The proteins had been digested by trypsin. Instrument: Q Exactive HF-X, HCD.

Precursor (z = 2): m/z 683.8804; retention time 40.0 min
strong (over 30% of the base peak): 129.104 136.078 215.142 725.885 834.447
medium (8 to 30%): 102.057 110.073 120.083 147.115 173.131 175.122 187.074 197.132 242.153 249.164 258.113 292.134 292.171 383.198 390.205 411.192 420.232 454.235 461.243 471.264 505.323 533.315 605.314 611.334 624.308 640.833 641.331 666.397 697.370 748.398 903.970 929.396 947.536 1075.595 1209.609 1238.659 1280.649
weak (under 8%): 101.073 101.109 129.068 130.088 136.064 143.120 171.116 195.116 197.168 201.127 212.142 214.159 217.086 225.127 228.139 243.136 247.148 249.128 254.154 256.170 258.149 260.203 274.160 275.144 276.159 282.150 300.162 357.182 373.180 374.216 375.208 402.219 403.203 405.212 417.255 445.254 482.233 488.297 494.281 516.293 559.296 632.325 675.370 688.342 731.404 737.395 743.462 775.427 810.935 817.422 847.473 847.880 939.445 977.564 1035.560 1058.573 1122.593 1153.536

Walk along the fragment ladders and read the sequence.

The uncharged mass of the precursor at m/z 683.8804 (2+) is 1365.746 Da.

y ions, from the C-terminus, starting at water plus a proton (19.018):
y1 147.115: +128.097 = K
y2 276.159: +129.044 = E
y3 390.205: +114.046 = N
y4 461.243: +71.038 = A
y5 624.308: +163.065 = Y
y6 737.395: +113.087 = L/I
y7 834.447: +97.052 = P
y8 947.536: +113.089 = L/I
y9 1075.595: +128.059 = Q
y10 1238.659: +163.064 = Y
Spacing between the final y ion and MH+: 128.09 = K

b ions: N-terminus first, starting mass one proton (1.007):
b2 292.171: +291.164 = a gap that may be K + Y (this step gives no order)
b3 420.232: +128.061 = Q
b4 533.315: +113.083 = L/I
b6 743.462: +210.147 = a gap that may be L/I + P (this step gives no order)
b8 977.564: +234.102 = a gap that may be A + Y, or F + S, or H + P (this step gives no order)
Final b -> MH+ less water: 371.18 = residues left unassigned

The matched peptide reads KYQIPIYANEK and has a calculated mass of 1365.729 Da. Note that the steps do not separate L from I.

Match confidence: secure
Peak labels:
ion	m/z
y1	147.115
y2	276.159
y3	390.205
y4	461.243
y5	624.308
y6	737.395
y7	834.447
y8	947.536
y9	1075.595
y10	1238.659
b2	292.171
b3	420.232
b4	533.315
b6	743.462
b8	977.564
y1-H2O	129.104
y1-NH3	130.088
y2-H2O	258.149
y3-NH3	373.180
y7-NH3	817.422
y9-NH3	1058.573
b2-H2O	274.160
b2-NH3	275.144
b3-H2O	402.219
b3-NH3	403.203
b4-NH3	516.293
b7-NH3²⁺	445.254
a1	101.109
a4	505.323
parent-NH3²⁺	675.370
internal PIY	374.216
internal PIYAN	559.296
internal PIYANE	688.342
immonium Q	101.073
immonium E	102.057
immonium Y	136.078